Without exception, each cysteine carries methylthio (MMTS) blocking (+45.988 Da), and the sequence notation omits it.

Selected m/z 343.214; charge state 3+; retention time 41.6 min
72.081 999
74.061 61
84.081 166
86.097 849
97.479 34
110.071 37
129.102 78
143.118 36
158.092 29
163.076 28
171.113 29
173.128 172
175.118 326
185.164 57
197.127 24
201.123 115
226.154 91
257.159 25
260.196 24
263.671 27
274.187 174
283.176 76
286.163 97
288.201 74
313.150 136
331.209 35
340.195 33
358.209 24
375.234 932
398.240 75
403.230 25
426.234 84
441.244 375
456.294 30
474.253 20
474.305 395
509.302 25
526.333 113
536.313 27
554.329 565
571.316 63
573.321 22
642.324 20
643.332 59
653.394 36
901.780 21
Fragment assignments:
  175.12 y1
  274.19 y2
  375.23 y3
  474.31 y4
  226.15 b2
  441.24 b5
  554.33 b6
  653.39 b7
  158.09 y1-NH3
  257.16 y2-NH3
  358.21 y3-NH3
  456.29 y4-H2O
  536.31 b6-H2O
  526.33 a6
  143.12 GI-CO internal
  171.11 GI internal
  173.13 VT-CO internal
  201.12 VT internal
  313.15 PTGG internal
  426.23 PTGGI internal
  72.08 imm V
  74.06 imm T
  84.08 imm K-NH3
  86.10 imm L/I
First choice: KPTGGIVTVR
Certainty: 0.99
Molecular formula: C45H82N14O13; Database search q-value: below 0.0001; Protein: Fatty acid synthase subunit beta (FAS1, P07149); Species: Saccharomyces cerevisiae; Precursor neutral mass: 1026.620 Da; Order not shown by the fragments: K1-P2, T3-G5

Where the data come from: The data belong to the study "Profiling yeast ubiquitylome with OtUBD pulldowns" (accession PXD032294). The sample originates from Saccharomyces cerevisiae. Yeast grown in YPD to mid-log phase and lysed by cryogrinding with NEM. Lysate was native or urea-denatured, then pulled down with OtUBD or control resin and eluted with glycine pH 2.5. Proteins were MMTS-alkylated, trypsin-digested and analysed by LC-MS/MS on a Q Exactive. Sample details: material: whole cell lysate, affinity pulldown eluate; medium: YPD; time: mid-exponential phase. The digestion used trypsin. Data were collected on Q Exactive.